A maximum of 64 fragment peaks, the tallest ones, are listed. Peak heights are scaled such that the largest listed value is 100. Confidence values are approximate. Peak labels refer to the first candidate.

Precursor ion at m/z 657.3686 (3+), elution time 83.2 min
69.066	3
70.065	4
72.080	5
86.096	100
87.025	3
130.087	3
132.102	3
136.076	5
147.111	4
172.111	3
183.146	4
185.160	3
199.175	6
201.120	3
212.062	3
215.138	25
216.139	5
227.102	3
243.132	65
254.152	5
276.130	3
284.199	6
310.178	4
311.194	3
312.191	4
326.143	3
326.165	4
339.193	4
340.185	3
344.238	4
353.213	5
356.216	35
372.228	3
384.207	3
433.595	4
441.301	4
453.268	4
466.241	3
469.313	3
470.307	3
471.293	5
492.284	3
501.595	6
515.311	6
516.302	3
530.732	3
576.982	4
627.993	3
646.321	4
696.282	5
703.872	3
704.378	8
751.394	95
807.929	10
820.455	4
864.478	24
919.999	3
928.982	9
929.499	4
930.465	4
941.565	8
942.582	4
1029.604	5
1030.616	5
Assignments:
mz,ion
147.111,y1
310.178,y2
820.455,y6
646.321,y10²⁺
751.394,y12²⁺
807.929,y13²⁺
864.478,y14²⁺
928.982,y15²⁺
243.132,b2
356.216,b3
130.087,y1-NH3
919.999,y15-H2O²⁺
215.138,a2
453.268,int ELIP
70.065,imm. P
86.096,imm. L/I
136.076,imm. Y
Hits:
* IELIPLDLQDRPAWYK [0.90]
Molecular formula: C93H144N22O25
Monoisotopic mass: 1969.0673 Da
Mass error: +8.5 ppm
Neutral mass: 1969.084 Da
Specificity: one end was not made by the enzyme
Order taken from the database: P5-L6, D7-D10, R11-W14

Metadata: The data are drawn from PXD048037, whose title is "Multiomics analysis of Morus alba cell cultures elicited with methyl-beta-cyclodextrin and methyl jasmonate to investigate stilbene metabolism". Material from Morus alba was analysed. Sample conditions: material: suspension culture cells; extract: total protein, phenol extraction, tryptic digest. Enzyme used for proteolysis: trypsin. Spectra were recorded on 6550 iFunnel Q-TOF LC/MS using CID fragmentation.